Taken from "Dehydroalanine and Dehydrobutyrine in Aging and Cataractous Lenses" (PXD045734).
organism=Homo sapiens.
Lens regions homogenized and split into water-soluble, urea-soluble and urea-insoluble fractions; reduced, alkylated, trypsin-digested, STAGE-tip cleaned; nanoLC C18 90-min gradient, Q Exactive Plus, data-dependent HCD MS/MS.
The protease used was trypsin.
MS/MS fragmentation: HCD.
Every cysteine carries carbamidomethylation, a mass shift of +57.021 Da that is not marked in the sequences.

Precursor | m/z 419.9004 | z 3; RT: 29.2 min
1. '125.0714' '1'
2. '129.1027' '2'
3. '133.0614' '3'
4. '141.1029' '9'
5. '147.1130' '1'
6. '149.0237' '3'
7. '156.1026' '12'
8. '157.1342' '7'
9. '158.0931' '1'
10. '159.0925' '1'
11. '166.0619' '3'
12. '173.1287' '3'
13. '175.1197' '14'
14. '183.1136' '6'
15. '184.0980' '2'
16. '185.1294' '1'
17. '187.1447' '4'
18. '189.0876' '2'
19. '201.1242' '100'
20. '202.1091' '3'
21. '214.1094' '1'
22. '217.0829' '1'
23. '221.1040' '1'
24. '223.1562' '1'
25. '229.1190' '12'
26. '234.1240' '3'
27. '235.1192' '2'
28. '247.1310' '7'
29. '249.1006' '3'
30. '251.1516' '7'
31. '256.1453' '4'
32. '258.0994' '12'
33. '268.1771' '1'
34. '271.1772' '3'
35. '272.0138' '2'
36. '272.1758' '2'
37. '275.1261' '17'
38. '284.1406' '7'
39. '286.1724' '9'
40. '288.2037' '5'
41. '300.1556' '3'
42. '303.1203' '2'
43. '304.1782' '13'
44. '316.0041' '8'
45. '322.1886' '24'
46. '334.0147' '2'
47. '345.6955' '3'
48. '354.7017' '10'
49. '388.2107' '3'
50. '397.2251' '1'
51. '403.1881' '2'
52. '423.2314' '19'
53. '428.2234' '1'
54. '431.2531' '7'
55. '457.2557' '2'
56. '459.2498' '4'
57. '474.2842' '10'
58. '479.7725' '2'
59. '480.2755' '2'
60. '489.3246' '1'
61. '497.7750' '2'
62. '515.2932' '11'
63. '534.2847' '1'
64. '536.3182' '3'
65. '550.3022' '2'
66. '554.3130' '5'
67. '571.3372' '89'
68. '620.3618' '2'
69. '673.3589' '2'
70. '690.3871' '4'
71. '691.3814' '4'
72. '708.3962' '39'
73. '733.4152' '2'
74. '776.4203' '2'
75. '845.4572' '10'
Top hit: DIAIHHPWIR
ID confidence: 99%
Modifications: none | Monoisotopic mass: 1256.6778 Da | Share of listed intensity explained: 76% | Cleavages seen: 8 of 9 | Protein match: Alpha-crystallin B chain (CRYAB, P02511) | Residues: 2-11 | Measured neutral mass: 1256.679 Da | Residues whose order the peaks leave open: D1-I2
Ion assignments: 157.1342 internal-IA-CO, 158.0931 y1-NH3, 159.0925 imm W, 175.1197 y1, 185.1294 internal-IA, 201.1242 a2, 223.1562 internal-IH-CO, 229.1190 b2, 235.1192 internal-HP, 247.1310 internal-HH-CO, 251.1516 internal-IH, 256.1453 internal-PW-CO, 271.1772 y2-NH3, 275.1261 internal-HH, 284.1406 internal-PW, 286.1724 y4^2+, 288.2037 y2, 300.1556 b3, 322.1886 internal-AIH, 354.7017 y5^2+, 388.2107 internal-IHH, 397.2251 internal-PWI, 423.2314 y6^2+, 457.2557 y3-NH3, 459.2498 internal-AIHH, 474.2842 y3, 479.7725 y7^2+, 480.2755 y7^2+ isotope, 515.2932 y8^2+, 534.2847 internal-HPWI, 550.3022 b5, 554.3130 y4-NH3, 571.3372 y4, 708.3962 y5, 845.4572 y6